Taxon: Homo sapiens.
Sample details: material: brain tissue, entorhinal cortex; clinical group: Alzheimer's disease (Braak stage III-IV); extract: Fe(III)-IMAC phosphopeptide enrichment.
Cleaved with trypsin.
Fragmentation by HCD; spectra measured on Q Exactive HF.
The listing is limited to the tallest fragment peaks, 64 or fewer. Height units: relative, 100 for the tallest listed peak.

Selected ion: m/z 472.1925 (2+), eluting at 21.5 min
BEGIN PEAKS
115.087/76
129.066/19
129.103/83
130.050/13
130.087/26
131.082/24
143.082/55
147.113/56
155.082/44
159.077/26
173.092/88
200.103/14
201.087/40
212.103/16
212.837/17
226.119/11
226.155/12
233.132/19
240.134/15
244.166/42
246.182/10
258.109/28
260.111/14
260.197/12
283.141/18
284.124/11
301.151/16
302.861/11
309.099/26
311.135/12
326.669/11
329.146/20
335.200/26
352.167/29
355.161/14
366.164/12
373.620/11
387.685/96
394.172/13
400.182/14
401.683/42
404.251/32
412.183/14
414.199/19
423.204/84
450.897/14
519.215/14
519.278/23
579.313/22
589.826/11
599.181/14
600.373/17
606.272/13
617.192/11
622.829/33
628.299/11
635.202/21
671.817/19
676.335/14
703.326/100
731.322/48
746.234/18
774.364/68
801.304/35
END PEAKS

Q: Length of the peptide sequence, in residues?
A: 9 amino acid residues.

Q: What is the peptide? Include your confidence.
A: AAS[+79.9663]DDGSLK
Probability correct: 0.99

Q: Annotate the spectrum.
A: 115.087 = a2, 129.103 = y1-H2O, 130.087 = y1-NH3, 143.082 = b2, 147.113 = y1, 212.103 = b3-H3PO4, 260.197 = y2, 352.167 = y7-H3PO4++, 387.685 = y8-H3PO4++, 404.251 = y4, 423.204 = prec-H3PO4++, 519.278 = y5, 703.326 = y7-H3PO4, 774.364 = y8-H3PO4, 801.304 = y7

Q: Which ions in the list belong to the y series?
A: y1, y2, y4, y5 and y7.

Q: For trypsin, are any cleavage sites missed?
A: No.

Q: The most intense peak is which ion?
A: The peak at m/z 703.326 belongs to y7-H3PO4, i.e. the last 7 residues (SDDGSLK), charge 1+ after loss of phosphoric acid.

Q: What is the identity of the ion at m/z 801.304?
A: The peak at m/z 801.304 is assigned to y7, which represents the last 7 residues (SDDGSLK), charge 1+.